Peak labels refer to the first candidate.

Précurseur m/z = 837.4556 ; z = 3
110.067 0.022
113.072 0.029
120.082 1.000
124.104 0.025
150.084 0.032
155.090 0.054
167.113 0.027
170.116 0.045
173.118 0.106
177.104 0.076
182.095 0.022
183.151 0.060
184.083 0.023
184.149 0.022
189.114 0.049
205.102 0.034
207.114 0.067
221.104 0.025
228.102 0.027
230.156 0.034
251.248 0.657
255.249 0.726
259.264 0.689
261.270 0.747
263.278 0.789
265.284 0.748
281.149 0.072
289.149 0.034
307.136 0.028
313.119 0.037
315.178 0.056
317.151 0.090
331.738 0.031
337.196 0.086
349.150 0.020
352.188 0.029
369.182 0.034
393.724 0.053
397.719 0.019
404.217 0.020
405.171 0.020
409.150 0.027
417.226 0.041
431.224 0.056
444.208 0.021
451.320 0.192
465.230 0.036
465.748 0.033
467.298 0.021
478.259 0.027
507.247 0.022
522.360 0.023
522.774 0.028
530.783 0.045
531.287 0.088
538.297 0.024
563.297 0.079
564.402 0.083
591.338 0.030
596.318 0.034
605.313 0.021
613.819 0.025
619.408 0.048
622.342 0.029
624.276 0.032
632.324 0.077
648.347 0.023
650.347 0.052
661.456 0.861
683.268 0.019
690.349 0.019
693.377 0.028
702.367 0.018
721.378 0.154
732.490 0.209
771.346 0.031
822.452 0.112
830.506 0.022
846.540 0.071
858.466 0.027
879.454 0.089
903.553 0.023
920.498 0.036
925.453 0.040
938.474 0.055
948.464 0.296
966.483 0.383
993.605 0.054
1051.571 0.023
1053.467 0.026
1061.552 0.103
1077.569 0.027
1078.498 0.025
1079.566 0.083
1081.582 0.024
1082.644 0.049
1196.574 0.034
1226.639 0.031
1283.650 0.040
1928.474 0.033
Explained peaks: [(451.320, "y1"), (564.402, "y2"), (661.456, "y3"), (732.490, "y4"), (846.540, "y5"), (993.605, "y6"), (650.347, "b4"), (721.378, "b5"), (879.454, "b7"), (966.483, "b8"), (1079.566, "b9"), (1226.639, "b10"), (1283.650, "b11"), (632.324, "b4-H2O"), (948.464, "b8-H2O"), (1061.552, "b9-H2O"), (1051.571, "a9"), (349.150, "internal SFN"), (120.082, "immonium F")]
Best hit: [+304.2071]-GNSSATGSLFGFSFNAPLK[+304.2071]
Posterior probability: 0.99
Modified residues: a TMTpro tag on the N-terminus and a TMTpro tag on K19
Formula: C102[13C]14H178N24[15N]4O33
Matched intensity: 35%
Observed mass: 2509.345 Da
Cleavage: one end was not made by the enzyme

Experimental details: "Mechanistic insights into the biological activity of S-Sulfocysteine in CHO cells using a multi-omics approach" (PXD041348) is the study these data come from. The material is from Cricetulus griseus. Sample details: run type: fraction series; strain: CHO-K1 GS; material: cells; extract: tryptic peptides, high pH reversed-phase fraction; fraction: fraction 4. The peptides result from digestion with trypsin. Data acquired on timsTOF Pro.